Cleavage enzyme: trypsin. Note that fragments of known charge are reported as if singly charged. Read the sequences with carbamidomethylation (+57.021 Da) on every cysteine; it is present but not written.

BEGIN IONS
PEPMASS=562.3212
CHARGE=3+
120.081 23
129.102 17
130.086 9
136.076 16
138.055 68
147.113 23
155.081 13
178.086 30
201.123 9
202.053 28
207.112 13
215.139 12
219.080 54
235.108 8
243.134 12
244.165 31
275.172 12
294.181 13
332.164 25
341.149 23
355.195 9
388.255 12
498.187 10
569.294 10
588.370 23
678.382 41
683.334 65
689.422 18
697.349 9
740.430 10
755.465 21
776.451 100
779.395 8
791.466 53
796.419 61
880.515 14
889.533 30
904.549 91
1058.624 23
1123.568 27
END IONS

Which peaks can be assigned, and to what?
m/z 147.113: y1 +K
m/z 275.172: y2 +Q
m/z 388.255: y3 +L
m/z 244.165: y4^2 +V
m/z 588.370: y5 +T
m/z 689.422: y6 +T
m/z 776.451: y7 +S
m/z 889.533: y8 +L
m/z 355.195: b4
m/z 569.294: b6 +VD
m/z 683.334: b7 +N
m/z 796.419: b8 +I
m/z 129.102: y1-H2O
m/z 130.086: y1-NH3
m/z 779.395: b8-NH3

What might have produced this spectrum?
VPSAVDNILSTTVLQK
ID confidence: 99%

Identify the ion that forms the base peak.
The ion y7 accounts for m/z 776.451: the last 7 residues (STTVLQK), charge 1+.

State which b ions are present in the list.
b4, b6, b7 and b8.

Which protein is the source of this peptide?
Zinc finger CCCH domain-containing protein 19-like isoform X1 (LOC104220268, A0A1U7VSR9, Nicotiana sylvestris), residues 1257 to 1272; the same sequence is also encoded elsewhere (other genes: 2).

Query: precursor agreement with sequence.
The mass error is +0.6 ppm, as the calculated m/z is 562.3208.